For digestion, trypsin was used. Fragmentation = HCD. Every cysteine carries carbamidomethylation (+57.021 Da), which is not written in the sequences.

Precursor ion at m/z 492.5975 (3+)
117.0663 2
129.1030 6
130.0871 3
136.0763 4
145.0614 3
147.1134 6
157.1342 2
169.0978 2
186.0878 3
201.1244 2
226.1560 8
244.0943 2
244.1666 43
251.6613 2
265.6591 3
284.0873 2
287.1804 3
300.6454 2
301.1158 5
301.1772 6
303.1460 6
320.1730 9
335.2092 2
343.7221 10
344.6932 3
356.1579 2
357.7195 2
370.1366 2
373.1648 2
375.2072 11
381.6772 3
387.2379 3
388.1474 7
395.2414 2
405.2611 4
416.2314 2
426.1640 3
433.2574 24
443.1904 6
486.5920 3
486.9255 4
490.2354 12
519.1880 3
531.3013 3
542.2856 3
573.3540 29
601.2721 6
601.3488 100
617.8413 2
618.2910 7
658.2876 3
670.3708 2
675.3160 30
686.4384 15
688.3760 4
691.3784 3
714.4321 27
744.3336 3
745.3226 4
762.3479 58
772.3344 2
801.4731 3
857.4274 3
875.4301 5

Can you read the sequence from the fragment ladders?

The precursor ion (m/z 492.5975, charge 3+) has a neutral mass of 1474.771 Da.

The y ions, taken from the C-terminus, build up from water plus a proton (19.018):
y1 147.1134: +128.0956 = K
y2 244.1666: +97.0532 = P
y3 375.2072: +131.0406 = M
y4 490.2354: +115.0282 = D
y5 618.2910: +128.0556 = Q
y6 675.3160: +57.0250 = G
y7 762.3479: +87.0319 = S
y8 875.4301: +113.0822 = L/I
Remaining mass between the last y ion and MH+: 600.35 = an open gap

b series, read from the N-terminus, beginning at a proton (1.007):
b2 320.1730: +319.1657 = possibly R + Y
b3 433.2574: +113.0844 = L/I
b5 601.3488: +168.0914 = possibly A + P
b6 714.4321: +113.0833 = L/I

These singly charged ions give only part of the sequence: [319.1657 Da]L[168.0914 Da]LSGQDMPK. Any L could be I.

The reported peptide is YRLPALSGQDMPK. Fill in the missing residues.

YR accounts for the 319.1657 gap (calc. 319.164).
PA accounts for the 168.0914 gap (calc. 168.090).
Whole peptide: calculated 1474.760 Da, measured 1474.771.

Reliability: 99%
Identified fragments: 601.3488 = b5 | 762.3479 = y7 | 244.1666 = y2 | 675.3160 = y6 | 573.3540 = a5 | 714.4321 = b6 | 433.2574 = b3 | 686.4384 = a6 | 490.2354 = y4 | 375.2072 = y3 | 320.1730 = b2 | 226.1560 = y2-H2O | 388.1474 = internal-SGQD | 618.2910 = y5 | 303.1460 = b2-NH3 | 301.1772 = b5++ | 601.2721 = y5-NH3 | 147.1134 = y1 | 129.1030 = y1-H2O | 875.4301 = y8 | 301.1158 = internal-GQD | 486.9255 = precursor-NH3+++ | 136.0763 = Y immonium | 405.2611 = a3 | 745.3226 = y7-NH3 | 658.2876 = y6-NH3 | 145.0614 = internal-SG | 744.3336 = y7-H2O | 486.5920 = precursor-H2O+++ | 186.0878 = internal-GQ | 265.6591 = b4++ | 542.2856 = b10-H2O++ | 857.4274 = y8-H2O | 130.0871 = y1-NH3 | 381.6772 = y7++ | 357.7195 = b6++ | 373.1648 = y7-NH3++ | 169.0978 = internal-PA | 201.1244 = internal-LS | 244.0943 = internal-QD | 416.2314 = b3-NH3 | 117.0663 = internal-SG-CO | 300.6454 = y5-H2O++